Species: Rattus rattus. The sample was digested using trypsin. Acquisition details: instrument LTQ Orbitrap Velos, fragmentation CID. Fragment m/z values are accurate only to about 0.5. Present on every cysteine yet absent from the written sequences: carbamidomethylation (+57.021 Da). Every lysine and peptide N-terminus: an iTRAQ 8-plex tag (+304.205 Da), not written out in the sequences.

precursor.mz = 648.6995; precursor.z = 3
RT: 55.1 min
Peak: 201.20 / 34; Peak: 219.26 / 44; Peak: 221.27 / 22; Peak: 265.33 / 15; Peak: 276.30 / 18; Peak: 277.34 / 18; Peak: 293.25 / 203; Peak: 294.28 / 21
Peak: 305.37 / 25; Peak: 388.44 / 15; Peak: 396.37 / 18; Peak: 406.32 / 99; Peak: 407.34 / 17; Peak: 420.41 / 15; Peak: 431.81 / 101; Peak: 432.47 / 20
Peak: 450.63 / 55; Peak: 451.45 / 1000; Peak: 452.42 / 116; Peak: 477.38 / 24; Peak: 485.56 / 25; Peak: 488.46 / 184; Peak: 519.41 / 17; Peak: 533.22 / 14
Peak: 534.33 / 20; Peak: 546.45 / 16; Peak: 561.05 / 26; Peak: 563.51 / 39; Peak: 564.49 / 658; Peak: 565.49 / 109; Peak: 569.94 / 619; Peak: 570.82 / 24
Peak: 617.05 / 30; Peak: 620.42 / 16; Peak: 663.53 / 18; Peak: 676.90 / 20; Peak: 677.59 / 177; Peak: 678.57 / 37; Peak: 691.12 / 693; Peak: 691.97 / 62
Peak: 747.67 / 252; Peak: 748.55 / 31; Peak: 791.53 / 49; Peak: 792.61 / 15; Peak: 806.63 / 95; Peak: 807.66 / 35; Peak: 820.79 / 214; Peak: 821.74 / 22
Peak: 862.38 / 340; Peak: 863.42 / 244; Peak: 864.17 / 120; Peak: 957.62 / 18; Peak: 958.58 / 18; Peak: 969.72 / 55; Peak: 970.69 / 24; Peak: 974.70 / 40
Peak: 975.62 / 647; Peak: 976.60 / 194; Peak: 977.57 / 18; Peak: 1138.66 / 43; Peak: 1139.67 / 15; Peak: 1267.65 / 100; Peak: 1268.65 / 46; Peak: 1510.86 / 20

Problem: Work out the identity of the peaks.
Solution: {"451.45": "y1 +K", "564.49": "y2 +L", "677.59": "y3 +L", "806.63": "y4 +E", "969.72": "y5 +Y", "485.56": "y5++", "791.53": "b4", "862.38": "b5 +A", "431.81": "b5++", "975.62": "b6 +L", "488.46": "b6++", "1138.66": "b7 +Y", "569.94": "b7++", "1267.65": "b8 +E", "691.12": "b9++ +L", "747.67": "b10++ +L", "561.05": "b7-H2O++", "452.42": "y1 13C", "565.49": "y2 13C", "678.57": "y3 13C", "792.61": "b4 13C", "807.66": "y4 13C", "863.42": "b5 13C", "970.69": "y5 13C", "976.60": "b6 13C", "1139.67": "b7 13C", "1268.65": "b8 13C"}

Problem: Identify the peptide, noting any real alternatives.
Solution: DNEQALYELLK
Confidence: confident, 99%

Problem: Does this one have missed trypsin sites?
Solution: Missed sites: 0.

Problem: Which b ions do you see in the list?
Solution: b4, b5, b6, b7, b8, b9 and b10.